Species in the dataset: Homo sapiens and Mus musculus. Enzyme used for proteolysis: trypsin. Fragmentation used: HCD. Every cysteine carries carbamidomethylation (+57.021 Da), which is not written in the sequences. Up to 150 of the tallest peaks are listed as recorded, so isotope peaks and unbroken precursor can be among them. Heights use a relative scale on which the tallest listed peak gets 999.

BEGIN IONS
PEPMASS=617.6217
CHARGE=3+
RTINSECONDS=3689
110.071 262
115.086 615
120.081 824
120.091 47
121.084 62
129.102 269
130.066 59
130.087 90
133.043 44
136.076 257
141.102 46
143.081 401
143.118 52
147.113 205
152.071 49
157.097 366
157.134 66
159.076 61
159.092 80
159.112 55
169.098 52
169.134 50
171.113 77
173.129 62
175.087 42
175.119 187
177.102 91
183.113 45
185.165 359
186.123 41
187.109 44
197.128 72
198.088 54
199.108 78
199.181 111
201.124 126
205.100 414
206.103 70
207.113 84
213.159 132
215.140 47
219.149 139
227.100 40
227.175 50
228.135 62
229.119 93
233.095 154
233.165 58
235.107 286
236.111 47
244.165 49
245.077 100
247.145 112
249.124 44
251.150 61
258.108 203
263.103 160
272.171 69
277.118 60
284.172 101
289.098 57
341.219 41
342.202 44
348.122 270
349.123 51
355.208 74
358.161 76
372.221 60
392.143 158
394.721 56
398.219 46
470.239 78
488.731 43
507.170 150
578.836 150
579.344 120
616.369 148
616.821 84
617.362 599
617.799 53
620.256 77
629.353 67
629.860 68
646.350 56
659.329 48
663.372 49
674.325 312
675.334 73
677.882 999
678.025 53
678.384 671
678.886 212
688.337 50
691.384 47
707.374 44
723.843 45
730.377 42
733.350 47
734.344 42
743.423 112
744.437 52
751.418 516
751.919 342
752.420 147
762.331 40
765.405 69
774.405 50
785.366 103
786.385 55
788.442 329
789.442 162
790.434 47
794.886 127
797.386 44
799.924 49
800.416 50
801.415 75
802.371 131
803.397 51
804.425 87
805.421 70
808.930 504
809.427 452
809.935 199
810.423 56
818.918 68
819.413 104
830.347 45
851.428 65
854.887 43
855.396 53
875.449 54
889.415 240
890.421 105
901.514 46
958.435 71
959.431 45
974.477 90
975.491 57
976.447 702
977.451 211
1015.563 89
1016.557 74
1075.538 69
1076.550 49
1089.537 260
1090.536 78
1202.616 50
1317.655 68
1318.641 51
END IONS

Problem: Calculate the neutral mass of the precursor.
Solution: Taking the proton mass 1.00728 off the m/z and then multiplying by 3 gives 1849.843 Da.

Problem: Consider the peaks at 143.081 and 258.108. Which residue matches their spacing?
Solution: For a gap of 115.027, the match is aspartate (D), with residue mass 115.027.

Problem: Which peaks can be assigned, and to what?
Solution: 110.071 is H immonium; 115.086 is a2; 120.081 is F immonium; 121.084 is F immonium iso1; 129.102 is y1-H2O; 130.087 is y1-NH3; 143.081 is b2; 147.113 is y1; 258.108 is b3; 284.172 is y2; 342.202 is DLL internal; 355.208 is y3; 358.161 is EDL internal; 392.143 is DFE internal; 470.239 is y4; 488.731 is y9^2; 507.170 is DFED internal; 659.329 is y12^2; 674.325 is y6; 675.334 is y6 iso1; 723.843 is y13^2; 762.331 is b7; 797.386 is y14^2; 854.887 is y15^2; 855.396 is y15^2 iso1; 889.415 is y8; 890.421 is y8 iso1; 958.435 is y9-H2O; 959.431 is y9-H2O iso1; 976.447 is y9; 977.451 is y9 iso1; 1089.537 is y10; 1090.536 is y10 iso1; 1202.616 is y11

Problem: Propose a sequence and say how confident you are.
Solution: {"AADFEDLLSSQGFN[Deamidated]AHK": 0.98}

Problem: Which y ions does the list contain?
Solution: y1, y2, y3, y4, y6, y8, y9, y10, y11, y12, y13, y14 and y15.